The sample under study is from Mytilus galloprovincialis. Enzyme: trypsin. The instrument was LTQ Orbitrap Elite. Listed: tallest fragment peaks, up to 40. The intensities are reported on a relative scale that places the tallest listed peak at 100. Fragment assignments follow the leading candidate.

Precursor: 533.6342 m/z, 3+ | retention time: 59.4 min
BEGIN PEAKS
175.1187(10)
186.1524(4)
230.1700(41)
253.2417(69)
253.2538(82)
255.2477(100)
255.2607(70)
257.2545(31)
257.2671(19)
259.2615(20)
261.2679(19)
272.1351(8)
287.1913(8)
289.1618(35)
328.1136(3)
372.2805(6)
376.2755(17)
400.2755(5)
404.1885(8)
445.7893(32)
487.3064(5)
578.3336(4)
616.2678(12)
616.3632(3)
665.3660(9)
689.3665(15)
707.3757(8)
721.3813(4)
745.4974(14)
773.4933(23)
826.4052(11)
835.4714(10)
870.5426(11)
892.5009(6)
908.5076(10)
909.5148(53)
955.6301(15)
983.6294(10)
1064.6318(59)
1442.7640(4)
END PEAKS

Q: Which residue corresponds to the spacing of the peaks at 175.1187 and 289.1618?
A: The gap amounts to 114.0431; the matching residue is asparagine (N) at residue mass 114.0429.

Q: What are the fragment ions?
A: 175.1187 [y1]; 230.1700 [tag ion]; 272.1351 [y2-NH3]; 289.1618 [y2]; 404.1885 [y3]; 616.2678 [y5]; 745.4974 [a3]; 773.4933 [b3]; 826.4052 [y7]; 870.5426 [b4]; 955.6301 [a5]; 983.6294 [b5]

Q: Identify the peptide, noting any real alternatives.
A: (tmt)-K(tmt)GEPLPDDNR
Est. probability: 99%

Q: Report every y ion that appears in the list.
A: y1, y2, y3, y5 and y7.